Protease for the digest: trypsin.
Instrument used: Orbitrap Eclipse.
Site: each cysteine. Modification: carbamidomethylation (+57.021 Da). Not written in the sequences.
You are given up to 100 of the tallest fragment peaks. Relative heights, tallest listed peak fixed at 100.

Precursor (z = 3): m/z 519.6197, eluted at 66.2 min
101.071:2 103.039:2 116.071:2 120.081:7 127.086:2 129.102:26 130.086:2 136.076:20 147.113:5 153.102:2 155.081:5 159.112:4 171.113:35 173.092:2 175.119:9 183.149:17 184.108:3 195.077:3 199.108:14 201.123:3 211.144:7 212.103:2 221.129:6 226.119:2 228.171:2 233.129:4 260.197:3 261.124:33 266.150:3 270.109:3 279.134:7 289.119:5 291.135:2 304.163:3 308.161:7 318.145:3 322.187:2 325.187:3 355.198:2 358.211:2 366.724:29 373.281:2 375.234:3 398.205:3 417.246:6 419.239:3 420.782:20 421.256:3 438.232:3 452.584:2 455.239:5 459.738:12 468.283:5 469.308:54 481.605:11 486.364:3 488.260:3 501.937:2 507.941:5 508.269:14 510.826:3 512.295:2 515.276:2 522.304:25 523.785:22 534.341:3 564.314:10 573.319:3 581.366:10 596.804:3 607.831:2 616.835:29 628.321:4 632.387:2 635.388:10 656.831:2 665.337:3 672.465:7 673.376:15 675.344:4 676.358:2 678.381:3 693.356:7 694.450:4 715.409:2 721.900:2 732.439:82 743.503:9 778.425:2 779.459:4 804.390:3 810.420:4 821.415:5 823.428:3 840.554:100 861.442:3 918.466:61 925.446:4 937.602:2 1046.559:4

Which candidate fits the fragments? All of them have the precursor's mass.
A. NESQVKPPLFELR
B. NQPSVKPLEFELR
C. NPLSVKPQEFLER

NPLSVKPQEFLER, option C.

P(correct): 99%
Peak identities:
y7	918.466
y10²⁺	616.835
y8²⁺	523.785
y11²⁺	673.376
y7²⁺	459.738
y12³⁺	481.605
y4	564.314
y1	175.119
y5	693.356
immonium F	120.081
b3-NH3	308.161
y3	417.246
y6	821.415
y8	1046.559
y5-H2O	675.344
b3	325.187
y2	304.163
b2-NH3	195.077
y6-NH3	804.390
a2	184.108
y9²⁺	573.319
y10-H2O²⁺	607.831
immonium Q	101.071
b2	212.103
y12²⁺	721.900
y8-NH3²⁺	515.276
Likely interfering peptide: TPPASVLLLK (2+), giving y1 147.113, b2 199.108, y2 260.197, y3 373.281, y4 486.364, y6 672.465, y7 743.503, y8 840.554, y9 937.602